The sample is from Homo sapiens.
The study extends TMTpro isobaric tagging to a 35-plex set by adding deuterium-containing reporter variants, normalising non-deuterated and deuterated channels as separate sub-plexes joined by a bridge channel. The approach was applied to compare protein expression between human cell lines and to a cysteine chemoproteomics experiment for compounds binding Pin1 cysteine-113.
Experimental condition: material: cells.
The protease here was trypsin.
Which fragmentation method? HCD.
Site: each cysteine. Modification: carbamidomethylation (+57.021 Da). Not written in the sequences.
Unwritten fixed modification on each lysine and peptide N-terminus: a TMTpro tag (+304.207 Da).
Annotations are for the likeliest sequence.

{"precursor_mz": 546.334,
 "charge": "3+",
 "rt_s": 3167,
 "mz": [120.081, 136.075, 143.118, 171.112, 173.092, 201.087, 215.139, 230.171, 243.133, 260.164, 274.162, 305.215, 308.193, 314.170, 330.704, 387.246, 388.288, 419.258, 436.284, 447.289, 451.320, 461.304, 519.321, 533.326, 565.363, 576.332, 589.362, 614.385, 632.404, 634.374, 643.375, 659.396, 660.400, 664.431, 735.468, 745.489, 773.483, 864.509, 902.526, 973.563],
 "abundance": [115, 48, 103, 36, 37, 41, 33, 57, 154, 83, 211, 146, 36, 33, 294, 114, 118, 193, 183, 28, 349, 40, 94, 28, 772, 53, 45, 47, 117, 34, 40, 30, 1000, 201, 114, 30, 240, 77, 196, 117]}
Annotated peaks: 451.320 y1 +K; 565.363 y2 +N; 664.431 y3 +V; 735.468 y4 +A; 864.509 y5 +E; 419.258 b1 +N; 660.400 b3 +QL; 773.483 b4 +L; 902.526 b5 +E; 973.563 b6 +A; 643.375 b3-NH3; 519.321 a2; 632.404 a3; 745.489 a4; 143.118 int(AV-CO); 171.112 int(AV); 173.092 int(EA-CO); 201.087 int(EA); 215.139 int(LE-CO); 243.133 int(LE); 314.170 int(LEA); 305.215 intact tag
Proposed peptide: NQLLEAVNK
Probability: 0.99
Alternatives: none
PTMs: only the fixed ones
Monoisotopic mass: 1635.9805 Da
Matched intensity: 73%
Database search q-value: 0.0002
Protein: Small kinetochore-associated protein (KNSTRN, Q9Y448)
Taxon: Homo sapiens
Stretches of unproven order: Q2-L3